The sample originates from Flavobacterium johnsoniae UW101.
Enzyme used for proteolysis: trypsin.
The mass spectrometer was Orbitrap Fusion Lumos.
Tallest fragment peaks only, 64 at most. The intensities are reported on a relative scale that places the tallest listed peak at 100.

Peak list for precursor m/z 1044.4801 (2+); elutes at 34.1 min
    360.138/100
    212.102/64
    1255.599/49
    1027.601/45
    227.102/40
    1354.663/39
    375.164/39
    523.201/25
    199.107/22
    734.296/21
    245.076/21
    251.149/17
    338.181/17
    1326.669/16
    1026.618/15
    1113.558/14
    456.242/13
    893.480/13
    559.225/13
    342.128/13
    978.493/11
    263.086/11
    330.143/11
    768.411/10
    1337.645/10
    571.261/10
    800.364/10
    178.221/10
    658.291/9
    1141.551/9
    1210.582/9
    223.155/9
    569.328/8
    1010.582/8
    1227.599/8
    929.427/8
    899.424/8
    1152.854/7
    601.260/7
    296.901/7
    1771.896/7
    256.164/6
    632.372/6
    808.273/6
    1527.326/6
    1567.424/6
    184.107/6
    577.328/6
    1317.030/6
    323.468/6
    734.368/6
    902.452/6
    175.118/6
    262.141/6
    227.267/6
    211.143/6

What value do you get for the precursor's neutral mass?
The m/z less the proton mass (1.00728), all multiplied by 2, is 2086.946 Da.

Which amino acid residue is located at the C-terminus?
Aspartate, D.

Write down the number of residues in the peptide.
Length: 19 residues.

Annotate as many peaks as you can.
{"245.08": "y2-H2O", "256.16": "b3", "263.09": "y2", "342.13": "y3-H2O", "360.14": "y3", "375.16": "internal PNY", "456.24": "b5", "523.20": "y4", "569.33": "b6", "601.26": "internal PNYPE", "734.30": "y6", "978.49": "b10", "1113.56": "a11", "1141.55": "b11", "1227.60": "a12", "1255.60": "b12", "1326.67": "a13", "1337.65": "b13-NH3", "1354.66": "b13"}

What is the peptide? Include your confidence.
AAIAELQSHGYNVPNYPED - secure, 99%

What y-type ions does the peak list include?
y2, y3, y4 and y6.

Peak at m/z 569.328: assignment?
Identity of m/z 569.328: b6 - the first 6 residues (AAIAEL), charge 1+.